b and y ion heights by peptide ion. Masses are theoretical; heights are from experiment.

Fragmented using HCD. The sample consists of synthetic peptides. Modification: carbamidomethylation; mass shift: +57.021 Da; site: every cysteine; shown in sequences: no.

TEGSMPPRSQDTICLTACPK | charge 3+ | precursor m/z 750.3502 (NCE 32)
<pre>
147.113|7.49 = y(1),
231.098|38.35 = b(2),
244.166|21.90 = y(2),
288.119|9.72 = b(3),
375.151|7.37 = b(4),
404.196|10.96 = y(3),
475.233|2.77 = y(4),
506.192|2.27 = b(5),
532.267|8.58 = y(9) 2+,
576.281|12.56 = y(5),
689.365|8.86 = y(6),
823.903|7.08 = y(14) 2+,
849.396|20.18 = y(7),
872.429|100.00 = y(15) 2+,
937.950|17.59 = y(16) 2+,
981.466|12.02 = y(17) 2+,
1009.976|78.47 = y(18) 2+,
1074.498|2.66 = y(19) 2+
</pre>

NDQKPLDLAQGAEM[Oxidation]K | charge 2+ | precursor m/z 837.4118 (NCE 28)
<pre>
147.113|2.01 = y(1),
230.077|13.57 = b(2),
294.148|11.81 = y(2),
358.136|44.75 = b(3),
423.191|4.39 = y(3),
486.231|10.31 = b(4),
494.228|2.80 = y(4),
551.249|12.93 = y(5),
562.291|0.40 = b(10) 2+,
583.283|1.91 = b(5),
590.801|1.51 = b(11) 2+,
594.800|4.10 = y(11) 2+,
626.320|0.47 = b(12) 2+,
658.848|12.14 = y(12) 2+,
679.308|7.22 = y(6),
696.367|5.40 = b(6),
722.877|22.66 = y(13) 2+,
750.345|11.10 = y(7),
764.359|0.78 = b(14) 2+,
780.390|3.69 = y(14) 2+,
811.394|11.59 = b(7),
863.429|15.56 = y(8),
924.479|4.45 = b(8),
978.456|10.29 = y(9),
995.516|4.33 = b(9),
1091.540|3.02 = y(10),
1123.574|5.21 = b(10),
1180.596|1.48 = b(11),
1188.593|100.00 = y(11),
1251.633|2.71 = b(12),
1316.688|6.41 = y(12),
1380.675|4.35 = b(13),
1527.711|0.52 = b(14)
</pre>

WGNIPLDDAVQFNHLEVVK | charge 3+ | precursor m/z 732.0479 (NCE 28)
<pre>
147.113|3.70 = y(1),
244.108|5.90 = b(2),
246.181|4.16 = y(2),
345.250|2.85 = y(3),
358.151|34.91 = b(3),
471.235|10.89 = b(4),
474.292|1.86 = y(4),
557.306|0.62 = y(9) 2+,
568.288|0.30 = b(5),
587.376|1.71 = y(5),
606.840|0.47 = y(10) 2+,
642.359|1.38 = y(11) 2+,
699.872|2.83 = y(12) 2+,
724.435|2.08 = y(6),
757.386|4.54 = y(13) 2+,
796.399|0.44 = b(7),
813.928|4.09 = y(14) 2+,
838.478|3.53 = y(7),
862.454|100.00 = y(15) 2+,
918.996|6.26 = y(16) 2+,
976.018|2.83 = y(17) 2+,
982.463|0.42 = b(9),
985.547|5.14 = y(8),
1004.529|7.10 = y(18) 2+,
1024.515|0.39 = b(18) 2+,
1113.605|7.65 = y(9),
1212.674|2.23 = y(10),
1283.711|1.59 = y(11),
1398.738|0.57 = y(12),
1513.765|1.12 = y(13)
</pre>

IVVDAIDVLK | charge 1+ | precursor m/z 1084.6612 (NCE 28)
<pre>
147.113|2.55 = y(1),
213.160|8.14 = b(2),
260.197|4.94 = y(2),
312.228|5.61 = b(3),
359.265|11.95 = y(3),
427.255|14.05 = b(4),
474.292|36.82 = y(4),
498.292|46.80 = b(5),
587.376|15.49 = y(5),
611.376|26.76 = b(6),
658.413|35.64 = y(6),
726.403|100.00 = b(7),
773.440|16.64 = y(7),
825.472|49.22 = b(8),
872.509|12.26 = y(8),
938.556|10.42 = b(9),
971.577|2.52 = y(9)
</pre>

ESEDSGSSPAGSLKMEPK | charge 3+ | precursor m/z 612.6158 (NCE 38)
<pre>
147.113|28.08 = y(1),
187.108|4.23 = y(3) 2+,
217.082|27.20 = b(2),
244.166|100.00 = y(2),
373.208|4.68 = y(3),
445.244|7.13 = y(8) 2+,
480.763|8.22 = y(9) 2+,
504.249|15.31 = y(4),
529.289|74.51 = y(10) 2+,
572.805|20.32 = y(11) 2+,
616.321|4.55 = y(12) 2+,
632.344|11.75 = y(5),
644.832|5.68 = y(13) 2+,
688.348|6.01 = y(14) 2+,
745.428|8.08 = y(6),
832.460|8.99 = y(7),
889.481|34.91 = y(8),
960.518|24.79 = y(9),
1057.571|35.91 = y(10),
1144.603|6.90 = y(11)
</pre>